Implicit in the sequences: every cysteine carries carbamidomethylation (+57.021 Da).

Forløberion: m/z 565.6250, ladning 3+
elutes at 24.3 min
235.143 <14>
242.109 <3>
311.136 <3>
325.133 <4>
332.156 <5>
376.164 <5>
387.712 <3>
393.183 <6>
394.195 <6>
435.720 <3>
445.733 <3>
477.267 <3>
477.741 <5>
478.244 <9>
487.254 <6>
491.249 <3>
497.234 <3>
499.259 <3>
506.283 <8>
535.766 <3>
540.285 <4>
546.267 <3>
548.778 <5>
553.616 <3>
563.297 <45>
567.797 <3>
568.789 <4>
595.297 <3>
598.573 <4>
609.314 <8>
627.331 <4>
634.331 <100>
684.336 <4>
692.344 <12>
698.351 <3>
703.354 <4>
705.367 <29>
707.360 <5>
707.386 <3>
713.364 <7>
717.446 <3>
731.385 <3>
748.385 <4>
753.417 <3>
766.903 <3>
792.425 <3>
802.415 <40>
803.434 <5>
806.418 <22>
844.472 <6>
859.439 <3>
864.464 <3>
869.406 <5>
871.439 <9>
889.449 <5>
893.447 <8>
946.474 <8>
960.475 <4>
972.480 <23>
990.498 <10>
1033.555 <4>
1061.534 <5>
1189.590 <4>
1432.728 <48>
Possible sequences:
1. YVGRPASASTAAGLMSR (0.99)
Modified residues: none; Formula: C71H119N23O23S; Calculated mass: 1693.8570 Da; Precursor mass error: -2.2 ppm; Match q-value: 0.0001; Species: Caulobacter vibrioides; Order not shown by the fragments: Y1-V2, G3-S7, L14-R17
Peak annotations: y5 = 563.297; y6 = 634.331; y7 = 705.367; y8 = 806.418; y9 = 893.447; y15 = 1432.728; y15(3+) = 478.244; b7 = 731.385; b8 = 802.415; b9 = 889.449; b10 = 990.498; b11 = 1061.534; b13 = 1189.590; b13(2+) = 595.297; y3-NH3 = 376.164; y5-NH3 = 546.267; y10-H2O = 946.474; b6-NH3 = 627.331; b7-H2O = 713.364; b9-H2O = 871.439; b10-H2O = 972.480; a2 = 235.143

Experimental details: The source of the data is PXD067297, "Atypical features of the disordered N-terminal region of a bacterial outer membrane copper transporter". Material from Caulobacter vibrioides NA1000 was analysed. Recorded for this sample: strain: NA1000; medium: PYE. Enzyme used for proteolysis: trypsin. Run on timsTOF Pro.